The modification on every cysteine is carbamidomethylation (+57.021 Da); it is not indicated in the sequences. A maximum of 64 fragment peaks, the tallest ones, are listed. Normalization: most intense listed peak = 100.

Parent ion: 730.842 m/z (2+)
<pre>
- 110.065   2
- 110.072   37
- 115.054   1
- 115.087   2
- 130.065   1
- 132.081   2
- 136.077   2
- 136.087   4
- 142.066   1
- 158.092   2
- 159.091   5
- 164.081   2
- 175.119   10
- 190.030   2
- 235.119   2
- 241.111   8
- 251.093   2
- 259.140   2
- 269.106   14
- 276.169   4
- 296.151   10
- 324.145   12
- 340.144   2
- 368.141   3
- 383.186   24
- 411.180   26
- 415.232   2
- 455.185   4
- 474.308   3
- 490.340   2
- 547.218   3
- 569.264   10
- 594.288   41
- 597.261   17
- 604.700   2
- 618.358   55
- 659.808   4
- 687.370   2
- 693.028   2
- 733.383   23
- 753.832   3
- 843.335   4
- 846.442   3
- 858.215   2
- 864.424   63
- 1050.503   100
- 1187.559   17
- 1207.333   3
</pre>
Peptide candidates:
1. AAMHWMDGSVVTR: 99%
PTMs: none
Bond coverage: 9 of 12
Protein match: Vitamin K-dependent protein Z (PROZ, P22891)
Protein positions: 347-359
Observed mass: 1459.669 Da
Ions assigned: immonium H = 110.07, a2+ = 115.09, y1-NH3+ = 158.09, immonium W = 159.09, y1+ = 175.12, int MH-CO = 241.11, y2-NH3+ = 259.14, int MH = 269.11, y2+ = 276.17, int HW-CO = 296.15, int HW = 324.15, int AMH = 340.14, a4+ = 383.19, b4+ = 411.18, int MHW = 455.19, y4+ = 474.31, a5+ = 569.26, y10++ = 594.29, b5+ = 597.26, y6+ = 618.36, y11++ = 659.81, y7+ = 733.38, b7+ = 843.34, y8+ = 864.42, y9+ = 1050.50, y10+ = 1187.56

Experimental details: Sample: Homo sapiens. Note that fragmentation was by HCD.